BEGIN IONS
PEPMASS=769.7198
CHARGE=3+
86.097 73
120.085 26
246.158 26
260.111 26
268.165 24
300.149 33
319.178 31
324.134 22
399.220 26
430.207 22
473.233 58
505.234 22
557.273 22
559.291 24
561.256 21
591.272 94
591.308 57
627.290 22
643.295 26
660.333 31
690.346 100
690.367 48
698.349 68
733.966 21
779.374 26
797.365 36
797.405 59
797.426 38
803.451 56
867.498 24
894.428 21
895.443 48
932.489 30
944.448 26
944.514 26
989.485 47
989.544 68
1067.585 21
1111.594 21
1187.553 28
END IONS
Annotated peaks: 319.178 [y3 +GSR], 690.346 [y7], 803.451 [y8 +I], 932.489 [y9 +E], 989.485 [y10 +G], 797.405 [b7], 944.448 [b8 +F], 430.207 [y4-NH3], 779.374 [b7-H2O], 1187.553 [b10-H2O], 86.097 [imm L/I], 120.085 [imm F]
Interpretation: HDFLGQVFC[Carbamidomethyl]TLGEIVGSQGSR, fairly high
Precursor mass error: +11.3 ppm; Organism: Homo sapiens; Neutral mass: 2306.138 Da; Stretches of unproven order: H1-V7, C9-L11, V15-Q18, G19-R21

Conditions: Source species: Homo sapiens. Peptides were generated by digestion with trypsin. These spectra were measured on TripleTOF 5600.